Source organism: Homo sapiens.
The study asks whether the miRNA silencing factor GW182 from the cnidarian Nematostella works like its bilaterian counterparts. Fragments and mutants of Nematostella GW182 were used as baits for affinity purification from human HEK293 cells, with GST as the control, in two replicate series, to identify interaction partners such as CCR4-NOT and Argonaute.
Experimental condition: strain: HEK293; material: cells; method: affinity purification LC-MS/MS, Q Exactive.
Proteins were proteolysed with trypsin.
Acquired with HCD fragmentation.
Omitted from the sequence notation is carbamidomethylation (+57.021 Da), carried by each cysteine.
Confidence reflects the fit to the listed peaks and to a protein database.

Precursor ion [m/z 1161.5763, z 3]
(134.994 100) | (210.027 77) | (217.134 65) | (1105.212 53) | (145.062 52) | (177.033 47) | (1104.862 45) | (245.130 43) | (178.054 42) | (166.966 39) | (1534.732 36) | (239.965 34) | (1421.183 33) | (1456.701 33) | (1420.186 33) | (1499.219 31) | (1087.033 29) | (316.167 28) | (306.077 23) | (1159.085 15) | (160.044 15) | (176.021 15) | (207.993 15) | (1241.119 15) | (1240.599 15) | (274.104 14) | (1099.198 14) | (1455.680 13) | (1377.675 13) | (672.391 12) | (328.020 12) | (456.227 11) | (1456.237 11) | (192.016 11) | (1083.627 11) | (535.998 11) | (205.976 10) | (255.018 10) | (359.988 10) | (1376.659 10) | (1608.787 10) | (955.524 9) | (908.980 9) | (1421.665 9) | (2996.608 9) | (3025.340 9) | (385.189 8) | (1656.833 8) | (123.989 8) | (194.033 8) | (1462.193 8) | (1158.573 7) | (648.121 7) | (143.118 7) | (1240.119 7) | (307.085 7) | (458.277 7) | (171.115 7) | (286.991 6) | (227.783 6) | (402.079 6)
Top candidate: GIPFASASSSVYYGSYSRPYGSDKPWPSLLDK
Confidence in the match: 90%
Mods: none; Calculated mass: 3481.6830 Da; Mass error: +6.9 ppm; Explained intensity: 22%; Bond coverage: 11 of 31; Protein match: NF-kappa-B-activating protein (NKAP, Q8N5F7); Protein's organism: Homo sapiens; Order not fixed by the main ion series: G1-I2, P3-F4, S9-V11, Y13-D23, P25-W26, P27-K32
Matched peaks: 672.391 y6+, 955.524 y8+, 1083.627 y9+, 1158.573 y20++, 1240.119 y21++, 1376.659 y24++, 1420.186 y25++, 1455.680 y26++, 1499.219 y27++, 1534.732 y28++, 1104.862 y30+++, 171.115 b2+, 1456.701 b15-H2O+, 143.118 a2+, 1159.085 y20++ 13C